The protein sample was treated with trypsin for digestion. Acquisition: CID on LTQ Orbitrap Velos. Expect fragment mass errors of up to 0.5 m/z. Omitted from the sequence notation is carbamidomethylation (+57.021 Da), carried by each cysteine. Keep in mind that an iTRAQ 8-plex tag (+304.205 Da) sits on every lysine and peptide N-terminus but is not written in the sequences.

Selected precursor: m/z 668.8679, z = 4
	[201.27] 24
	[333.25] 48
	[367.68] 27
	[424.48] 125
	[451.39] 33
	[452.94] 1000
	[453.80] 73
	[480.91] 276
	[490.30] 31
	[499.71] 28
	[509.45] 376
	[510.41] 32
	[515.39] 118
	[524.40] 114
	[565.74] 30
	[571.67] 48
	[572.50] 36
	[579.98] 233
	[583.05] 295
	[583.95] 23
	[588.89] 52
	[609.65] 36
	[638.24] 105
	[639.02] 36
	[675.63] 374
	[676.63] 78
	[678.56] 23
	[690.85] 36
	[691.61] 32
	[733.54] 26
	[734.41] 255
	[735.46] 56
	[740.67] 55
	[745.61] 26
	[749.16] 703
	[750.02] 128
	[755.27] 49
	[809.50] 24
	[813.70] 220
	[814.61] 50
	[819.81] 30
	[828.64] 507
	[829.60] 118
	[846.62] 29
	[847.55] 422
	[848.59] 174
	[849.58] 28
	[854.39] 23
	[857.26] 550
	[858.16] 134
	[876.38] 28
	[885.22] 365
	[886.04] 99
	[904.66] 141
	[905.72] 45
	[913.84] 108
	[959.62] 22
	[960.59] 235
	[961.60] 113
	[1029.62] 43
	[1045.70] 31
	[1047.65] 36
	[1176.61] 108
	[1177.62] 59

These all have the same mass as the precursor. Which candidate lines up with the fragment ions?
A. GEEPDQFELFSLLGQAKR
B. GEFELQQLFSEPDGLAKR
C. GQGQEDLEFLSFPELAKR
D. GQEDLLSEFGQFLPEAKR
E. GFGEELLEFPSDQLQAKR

It's D: GQEDLLSEFGQFLPEAKR.

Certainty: confident, 99%
Identified fragments: 678.56 y3 +AKR, 904.66 y5 +PE, 452.94 y5 2+, 509.45 y6 2+ +L, 583.05 y7 2+ +F, 675.63 y9 2+ +GQ, 749.16 y10 2+ +F, 813.70 y11 2+ +E, 857.26 y12 2+ +S, 913.84 y13 2+ +L, 490.30 b2 +GQ, 734.41 b4 +ED, 847.55 b5 +L, 424.48 b5 2+, 960.59 b6 +L, 480.91 b6 2+, 1047.65 b7 +S, 524.40 b7 2+, 1176.61 b8 +E, 690.85 b10 2+ +FG, 828.64 b12 2+ +QF, 885.22 b13 2+ +L, 1029.62 b7-H2O, 735.46 b4 iso1, 848.59 b5 iso1, 905.72 y5 iso1, 961.60 b6 iso1, 1177.62 b8 iso1